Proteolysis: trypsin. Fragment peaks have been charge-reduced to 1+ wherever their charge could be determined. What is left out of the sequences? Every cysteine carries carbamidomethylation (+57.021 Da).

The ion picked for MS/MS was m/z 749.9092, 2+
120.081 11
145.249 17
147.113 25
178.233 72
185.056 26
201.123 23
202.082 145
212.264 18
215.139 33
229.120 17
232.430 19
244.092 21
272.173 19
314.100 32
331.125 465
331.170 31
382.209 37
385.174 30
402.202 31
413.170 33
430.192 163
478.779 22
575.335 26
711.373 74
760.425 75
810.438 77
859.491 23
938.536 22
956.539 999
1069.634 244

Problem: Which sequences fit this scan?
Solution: SNEVLPVGQSELVK
Confidence: 99%

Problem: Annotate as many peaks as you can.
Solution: 147.113 y(1), 185.056 b(2)-NH3, 201.123 internal EV-CO, 202.082 b(2), 229.120 internal EV, 244.092 internal NE, 314.100 b(3)-NH3, 331.125 b(3), 382.209 internal PVGQ, 413.170 b(4)-NH3, 430.192 b(4), 478.779 y(9)++, 575.335 y(5), 760.425 y(7), 859.491 y(8), 938.536 y(9)-H2O, 956.539 y(9), 1069.634 y(10)

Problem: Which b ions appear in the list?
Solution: b2, b3 and b4.

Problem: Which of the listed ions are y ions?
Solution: y1, y5, y7, y8, y9 and y10.